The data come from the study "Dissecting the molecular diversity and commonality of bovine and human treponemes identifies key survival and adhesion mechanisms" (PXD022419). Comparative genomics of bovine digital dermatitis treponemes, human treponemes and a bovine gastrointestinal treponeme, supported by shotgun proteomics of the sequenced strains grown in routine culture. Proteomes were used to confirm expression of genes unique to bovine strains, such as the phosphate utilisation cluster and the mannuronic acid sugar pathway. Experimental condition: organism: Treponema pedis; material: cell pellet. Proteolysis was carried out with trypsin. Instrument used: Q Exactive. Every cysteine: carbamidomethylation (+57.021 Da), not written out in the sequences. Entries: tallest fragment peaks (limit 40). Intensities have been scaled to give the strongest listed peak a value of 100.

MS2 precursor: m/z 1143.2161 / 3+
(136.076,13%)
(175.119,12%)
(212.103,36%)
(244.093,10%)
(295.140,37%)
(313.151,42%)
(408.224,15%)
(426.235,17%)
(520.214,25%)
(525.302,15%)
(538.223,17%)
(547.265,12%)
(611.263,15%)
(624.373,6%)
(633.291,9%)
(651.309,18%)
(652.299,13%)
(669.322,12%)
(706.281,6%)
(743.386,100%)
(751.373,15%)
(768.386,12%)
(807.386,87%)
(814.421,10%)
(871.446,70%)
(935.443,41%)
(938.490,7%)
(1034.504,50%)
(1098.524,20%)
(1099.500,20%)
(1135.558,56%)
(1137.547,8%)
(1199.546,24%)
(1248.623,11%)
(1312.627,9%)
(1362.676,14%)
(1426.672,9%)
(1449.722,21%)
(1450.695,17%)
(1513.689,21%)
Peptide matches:
1) ENPNTIVVAGGDNYQGTAISNLTYGAPVSAM(ox)MR | 0.45
2) ENPNTIVVAGGDNYQGTAISNLTYGAPVSAMM(ox)R | 0.40
The site of the modification is ambiguous.
Neutral mass: 3426.626 Da
Peak assignments under the best match: imm. Y (136.076), y1 (175.119), int. NP (212.103), b2 (244.093), a3 (313.151), int. PNTI (426.235), int. PNTIV (525.302), b5-H2O (538.223), y5-CH4SO (547.265), y5 (611.263), int. PNTIVV (624.373), b6-H2O (651.309), b6-NH3 (652.299), b6 (669.322), y7-CH4SO (743.386), b7-NH3 (751.373), b7 (768.386), y7 (807.386), y8-CH4SO (814.421), y9-CH4SO (871.446), y9 (935.443), b9 (938.490), y10-CH4SO (1034.504), y10 (1098.524), y11-CH4SO (1135.558), precursor-NH3+++ (1137.547), y11 (1199.546), y12 (1312.627), y13-CH4SO (1362.676), y13 (1426.672), y14-CH4SO (1449.722), y14 (1513.689)